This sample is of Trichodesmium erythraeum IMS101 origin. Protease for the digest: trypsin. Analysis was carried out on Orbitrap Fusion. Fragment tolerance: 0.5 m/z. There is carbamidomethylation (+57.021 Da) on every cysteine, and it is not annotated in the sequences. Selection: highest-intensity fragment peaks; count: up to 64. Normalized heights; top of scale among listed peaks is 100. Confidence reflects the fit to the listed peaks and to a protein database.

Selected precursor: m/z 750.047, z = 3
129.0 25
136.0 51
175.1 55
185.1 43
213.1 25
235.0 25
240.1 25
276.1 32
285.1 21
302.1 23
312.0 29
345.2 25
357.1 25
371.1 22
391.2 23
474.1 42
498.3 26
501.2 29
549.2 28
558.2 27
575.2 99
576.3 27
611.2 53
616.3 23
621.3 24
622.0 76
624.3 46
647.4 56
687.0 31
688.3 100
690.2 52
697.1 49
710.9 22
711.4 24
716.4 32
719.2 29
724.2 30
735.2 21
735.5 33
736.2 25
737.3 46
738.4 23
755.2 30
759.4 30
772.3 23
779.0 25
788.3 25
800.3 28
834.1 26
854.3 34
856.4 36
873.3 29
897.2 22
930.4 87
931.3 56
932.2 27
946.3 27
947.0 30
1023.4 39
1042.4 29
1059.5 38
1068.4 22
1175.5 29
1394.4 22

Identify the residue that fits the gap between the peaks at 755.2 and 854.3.
The observed gap, 99.1, agrees with the residue mass of valine (V), 99.1.

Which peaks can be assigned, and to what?
y6+: 688.3
y5+: 575.2
y9+: 930.4
y9+ isotope: 931.3
y1+: 175.1
immonium Y: 136.0
b8-H2O+: 737.3
a2+: 185.1
y4+: 474.1
y10+: 1059.5
b9+: 854.3
b8+: 755.2
y8+: 873.3
y10-NH3+: 1042.4
y18++: 946.3
y5-NH3+: 558.2
y5+ isotope: 576.3
b2+: 213.1
b4+: 357.1
y3+: 345.2
b8-H2O+ isotope: 738.4
y21++: 1068.4

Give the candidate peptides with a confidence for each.
LVGSPPGFVGYDEGGQLTEAVR
Estimated confidence: 99%
Alternative assignments: none

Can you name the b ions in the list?
b2, b4, b8 and b9.